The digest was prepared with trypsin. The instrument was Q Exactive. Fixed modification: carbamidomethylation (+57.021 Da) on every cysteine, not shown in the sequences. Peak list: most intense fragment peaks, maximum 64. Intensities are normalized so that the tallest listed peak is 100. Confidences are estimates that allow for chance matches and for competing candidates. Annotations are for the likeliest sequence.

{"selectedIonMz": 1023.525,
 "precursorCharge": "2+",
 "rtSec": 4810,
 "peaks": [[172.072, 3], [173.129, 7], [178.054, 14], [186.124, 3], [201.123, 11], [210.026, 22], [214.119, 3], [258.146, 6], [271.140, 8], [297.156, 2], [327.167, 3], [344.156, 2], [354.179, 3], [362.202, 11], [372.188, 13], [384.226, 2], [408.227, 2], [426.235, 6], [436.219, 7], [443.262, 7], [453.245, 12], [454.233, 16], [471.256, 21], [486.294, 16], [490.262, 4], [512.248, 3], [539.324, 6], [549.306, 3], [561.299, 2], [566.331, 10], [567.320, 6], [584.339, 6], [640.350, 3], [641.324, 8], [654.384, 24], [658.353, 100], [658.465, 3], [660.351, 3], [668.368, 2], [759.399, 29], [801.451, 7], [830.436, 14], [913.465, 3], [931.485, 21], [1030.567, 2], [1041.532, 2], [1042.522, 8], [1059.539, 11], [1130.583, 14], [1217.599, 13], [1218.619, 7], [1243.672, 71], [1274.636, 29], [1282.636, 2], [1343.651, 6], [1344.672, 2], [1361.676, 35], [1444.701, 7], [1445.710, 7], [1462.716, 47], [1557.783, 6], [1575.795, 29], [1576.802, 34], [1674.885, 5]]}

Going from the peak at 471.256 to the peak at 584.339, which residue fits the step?
The separation is 113.083, consistent with leucine or isoleucine (L/I) at residue mass 113.084.

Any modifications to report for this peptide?
No modification to report.

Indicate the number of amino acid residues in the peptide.
21 residues.

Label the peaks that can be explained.
362.20 y3; 490.26 y4; 561.30 y5; 658.35 y6; 759.40 y7; 830.44 y8; 931.49 y9; 1059.54 y10; 1130.58 y11; 1217.60 y12; 1274.64 y13; 1361.68 y14; 1462.72 y15; 1575.80 y16; 201.12 b2; 258.15 b3; 372.19 b4; 471.26 b5; 584.34 b6; 641.32 y6-NH3; 913.47 y9-H2O; 1041.53 y10-H2O; 1042.52 y10-NH3; 1343.65 y14-H2O; 1444.70 y15-H2O; 1557.78 y16-H2O; 354.18 b4-H2O; 453.25 b5-H2O; 454.23 b5-NH3; 566.33 b6-H2O; 567.32 b6-NH3; 668.37 b7-NH3; 173.13 a2; 443.26 a5; 172.07 internal GN; 186.12 internal NV-CO; 214.12 internal NV; 271.14 internal GNV; 297.16 internal PAQ; 344.16 internal QSQ; 384.23 internal IGNV; 512.25 internal PAQSQ; 1445.71 y15-H2O iso1; 1576.80 y16 iso1

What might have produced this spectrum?
SIGNVLTSGSAQTATPAQSQK (almost certain)

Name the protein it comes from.
RRP12-like protein (CG2691, Q9VYA7), residues 1167 to 1187 (not unique: other genes encoding it, 1).

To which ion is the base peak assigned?
The ion observed at m/z 658.353 is y6. It represents the last 6 residues (PAQSQK), charge 1+.